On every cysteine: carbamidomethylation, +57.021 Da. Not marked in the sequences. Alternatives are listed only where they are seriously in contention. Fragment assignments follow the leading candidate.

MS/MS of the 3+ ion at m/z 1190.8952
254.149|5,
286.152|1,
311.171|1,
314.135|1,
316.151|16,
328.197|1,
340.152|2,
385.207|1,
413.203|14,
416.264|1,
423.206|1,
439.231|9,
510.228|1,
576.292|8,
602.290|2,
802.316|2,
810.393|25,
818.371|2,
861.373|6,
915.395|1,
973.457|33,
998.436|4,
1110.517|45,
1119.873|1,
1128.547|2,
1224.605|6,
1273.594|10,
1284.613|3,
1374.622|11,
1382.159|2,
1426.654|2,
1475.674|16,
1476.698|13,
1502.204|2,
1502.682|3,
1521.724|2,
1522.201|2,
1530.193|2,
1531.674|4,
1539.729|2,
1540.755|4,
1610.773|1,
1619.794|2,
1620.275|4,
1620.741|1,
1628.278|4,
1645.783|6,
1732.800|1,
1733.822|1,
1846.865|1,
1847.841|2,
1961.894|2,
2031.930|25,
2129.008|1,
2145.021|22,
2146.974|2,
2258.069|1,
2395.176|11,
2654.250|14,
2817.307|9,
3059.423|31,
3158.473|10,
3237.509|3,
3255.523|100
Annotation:
y3+: 416.264
y4+: 576.292
y6+: 810.393
y7+: 973.457
y8+: 1110.517
y9+: 1273.594
y10+: 1374.622
y11+: 1475.674
y13+: 1645.783
y14+: 1732.800
y15+: 1846.865
y17+: 2031.930
y18+: 2145.021
y19+: 2258.069
y20+: 2395.176
y23+: 2654.250
y24+: 2817.307
y27+: 3059.423
y27++: 1530.193
y28+: 3158.473
y29+: 3255.523
y29++: 1628.278
b3+: 316.151
b4+: 413.203
b14+: 1426.654
b15+: 1539.729
b16+: 1610.773
y2-NH3+: 286.152
y29-H2O+: 3237.509
b15-H2O+: 1521.724
a4+: 385.207
internal PVG: 254.149
internal PVGG: 311.171
internal PVGGQ: 439.231
internal PVGGQY: 602.290
Likeliest peptide: TDVPVGGQYSGDHIIANNSGLTTYHYAYCLQR (high)
Theoretical neutral mass: 3569.6634 Da | Share of listed intensity explained: 85% | Taxon: Nitrososphaera viennensis | Order taken from the database: T1-V3, G6-Q8, S10-D12, G20-L21, A27-Y28, L30-R32

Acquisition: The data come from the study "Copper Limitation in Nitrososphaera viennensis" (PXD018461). Sample: Nitrososphaera viennensis EN76. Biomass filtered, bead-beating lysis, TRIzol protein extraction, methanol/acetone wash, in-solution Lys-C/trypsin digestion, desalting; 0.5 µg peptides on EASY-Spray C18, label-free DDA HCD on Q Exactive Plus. Sample details: strain: EN76; material: cells; treatment: copper limitation (TETA chelator); time: 13 days; extract: TRIzol protein extract. Proteins were digested with trypsin. The instrument was Q Exactive Plus. Processing: isotope clusters collapsed and converted to charge 1; other peaks left as measured.